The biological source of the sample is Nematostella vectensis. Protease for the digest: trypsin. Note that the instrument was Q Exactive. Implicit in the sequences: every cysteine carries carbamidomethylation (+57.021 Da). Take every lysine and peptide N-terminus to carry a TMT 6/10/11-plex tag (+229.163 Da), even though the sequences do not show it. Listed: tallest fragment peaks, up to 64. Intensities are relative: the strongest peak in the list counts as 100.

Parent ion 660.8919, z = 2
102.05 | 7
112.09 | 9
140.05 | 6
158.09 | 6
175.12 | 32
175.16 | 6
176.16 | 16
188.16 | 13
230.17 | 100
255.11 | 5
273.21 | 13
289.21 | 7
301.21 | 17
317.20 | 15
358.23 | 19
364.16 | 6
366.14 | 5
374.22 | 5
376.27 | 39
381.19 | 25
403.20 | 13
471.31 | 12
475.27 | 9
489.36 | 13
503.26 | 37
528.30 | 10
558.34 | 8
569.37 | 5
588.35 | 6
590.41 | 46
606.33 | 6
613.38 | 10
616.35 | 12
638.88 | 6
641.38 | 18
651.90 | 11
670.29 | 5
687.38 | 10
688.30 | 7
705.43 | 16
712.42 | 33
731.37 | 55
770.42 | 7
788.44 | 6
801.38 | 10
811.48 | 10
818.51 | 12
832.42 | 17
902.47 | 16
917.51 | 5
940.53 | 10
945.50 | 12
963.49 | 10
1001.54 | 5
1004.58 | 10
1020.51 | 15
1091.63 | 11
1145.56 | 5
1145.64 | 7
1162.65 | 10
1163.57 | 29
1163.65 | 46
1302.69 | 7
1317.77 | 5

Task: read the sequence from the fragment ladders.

The precursor is at m/z 660.8919, its charge is 2+, and its neutral mass is 1319.769 Da.

In the y series, reading runs from the C-terminus and begins at water plus a proton (19.018):
y1 376.27: +357.25 = K(+229.16)
y2 489.36: +113.09 = L/I
y3 590.41: +101.05 = T
y4 705.43: +115.02 = D
y5 818.51: +113.08 = L/I
y 1004.58: +186.07 = a gap that could be W, or A + D, or E + G
Between the last y ion and the whole peptide (MH+): 316.20 = S with the terminal +229.16

b series, N-terminal end first, starting from the mass of a proton (1.007):
b1 317.20: +316.19 = S with the terminal +229.16
b2 374.22: +57.02 = G
b3 503.26: +129.04 = E
b4 616.35: +113.09 = L/I
b5 731.37: +115.02 = D
b6 832.42: +101.05 = T
b7 945.50: +113.08 = L/I
Delta (MH+ - H2O - last b): 357.27 = K(+229.16)

The matched peptide reads SGEIDTLK and has a calculated mass of 1319.770 Da. These steps cannot tell L from I.

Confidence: firm, 99%
What each peak is:
| m/z | ion |
|---|---|
| 102.05 | immonium E |
| 230.17 | tag ion |
| 289.21 | a1 |
| 317.20 | b1 |
| 374.22 | b2 |
| 376.27 | y1 |
| 475.27 | a3 |
| 489.36 | y2 |
| 503.26 | b3 |
| 588.35 | a4 |
| 590.41 | y3 |
| 616.35 | b4 |
| 705.43 | y4 |
| 731.37 | b5 |
| 818.51 | y5 |
| 832.42 | b6 |
| 917.51 | a7 |
| 945.50 | b7 |
| 1004.58 | y7 |